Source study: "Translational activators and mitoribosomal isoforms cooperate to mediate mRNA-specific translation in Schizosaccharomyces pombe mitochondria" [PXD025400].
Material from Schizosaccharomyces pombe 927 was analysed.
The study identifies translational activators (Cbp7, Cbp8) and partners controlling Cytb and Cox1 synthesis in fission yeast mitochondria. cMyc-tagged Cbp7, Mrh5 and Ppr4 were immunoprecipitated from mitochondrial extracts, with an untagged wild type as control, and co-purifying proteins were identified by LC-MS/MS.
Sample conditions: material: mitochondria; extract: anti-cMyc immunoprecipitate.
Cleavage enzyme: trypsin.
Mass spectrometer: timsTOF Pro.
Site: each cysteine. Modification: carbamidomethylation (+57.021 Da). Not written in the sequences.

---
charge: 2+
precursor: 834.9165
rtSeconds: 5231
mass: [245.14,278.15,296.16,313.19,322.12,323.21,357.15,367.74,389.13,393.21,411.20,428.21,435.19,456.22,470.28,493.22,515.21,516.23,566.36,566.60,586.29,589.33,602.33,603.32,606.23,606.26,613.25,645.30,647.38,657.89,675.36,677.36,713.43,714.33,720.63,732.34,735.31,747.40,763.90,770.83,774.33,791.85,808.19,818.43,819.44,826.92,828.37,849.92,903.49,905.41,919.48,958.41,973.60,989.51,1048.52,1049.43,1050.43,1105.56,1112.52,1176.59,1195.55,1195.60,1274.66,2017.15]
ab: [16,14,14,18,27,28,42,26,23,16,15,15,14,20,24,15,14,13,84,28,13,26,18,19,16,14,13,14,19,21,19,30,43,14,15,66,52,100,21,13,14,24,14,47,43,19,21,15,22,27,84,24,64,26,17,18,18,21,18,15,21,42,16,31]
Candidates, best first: {"WSTVFETAASSLVDR": "90%"}
Calculated monoisotopic mass: 1667.8155 Da | Intensity explained: 27% | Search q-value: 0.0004 | From protein: Phospholipid-transporting ATPase C887.12 (SPBC887.12, O94296) | Position in protein: 727-741 | Taxon: Schizosaccharomyces pombe
Fragment annotation: y5 (589.33), y7 (747.40), y8 (818.43), y9 (919.48), y10 (1048.52), y11 (1195.60), b3-18 (357.15), b4-18 (456.22), b6-18 (732.34)